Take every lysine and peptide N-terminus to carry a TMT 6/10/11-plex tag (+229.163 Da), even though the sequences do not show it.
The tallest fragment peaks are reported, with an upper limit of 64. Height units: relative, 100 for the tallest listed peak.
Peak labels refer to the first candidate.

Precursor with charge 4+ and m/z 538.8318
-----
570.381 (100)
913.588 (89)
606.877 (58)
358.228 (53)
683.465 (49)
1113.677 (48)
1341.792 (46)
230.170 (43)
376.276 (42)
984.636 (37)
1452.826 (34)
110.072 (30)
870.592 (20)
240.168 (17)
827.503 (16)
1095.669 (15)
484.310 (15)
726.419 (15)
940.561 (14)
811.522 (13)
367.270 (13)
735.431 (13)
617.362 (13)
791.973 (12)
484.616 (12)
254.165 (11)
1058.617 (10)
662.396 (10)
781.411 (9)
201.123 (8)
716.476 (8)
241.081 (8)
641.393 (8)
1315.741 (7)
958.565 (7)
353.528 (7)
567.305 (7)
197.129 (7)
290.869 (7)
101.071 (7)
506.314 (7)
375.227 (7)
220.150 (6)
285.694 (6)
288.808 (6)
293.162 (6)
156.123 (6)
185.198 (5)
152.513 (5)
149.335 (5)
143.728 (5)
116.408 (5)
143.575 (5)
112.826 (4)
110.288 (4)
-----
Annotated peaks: {"376.276": "y1", "367.270": "y2 2+", "870.592": "y3", "290.869": "y3 3+", "984.636": "y4", "1113.677": "y5", "606.877": "y6 2+", "1341.792": "y7", "735.431": "y8 2+", "791.973": "y9 2+", "358.228": "b1", "570.381": "b3", "683.465": "b4", "811.522": "b5", "940.561": "b6", "484.310": "y4-NH3 2+", "1095.669": "y5-H2O", "662.396": "y7-H2O 2+", "1452.826": "y8-NH3", "726.419": "y8-H2O 2+", "101.071": "Imm-Q", "110.072": "Imm-H", "230.170": "cleaved tag"}
Ranking:
- QVLLQEVENHKK	99%
Mods: only the fixed ones
Elemental formula: C88[13C]12H169N22[15N]3O26
Calculated mass: 2151.2984 Da
Matched intensity: 68%
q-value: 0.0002
Observed mass: 2151.298 Da
Order not fixed by the main ion series: V2-L3

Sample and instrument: The specimen is from Canis lupus familiaris. Sample details: strain: MDCK-II. The enzyme used for digestion was trypsin. The peptides were measured on Orbitrap Fusion Lumos.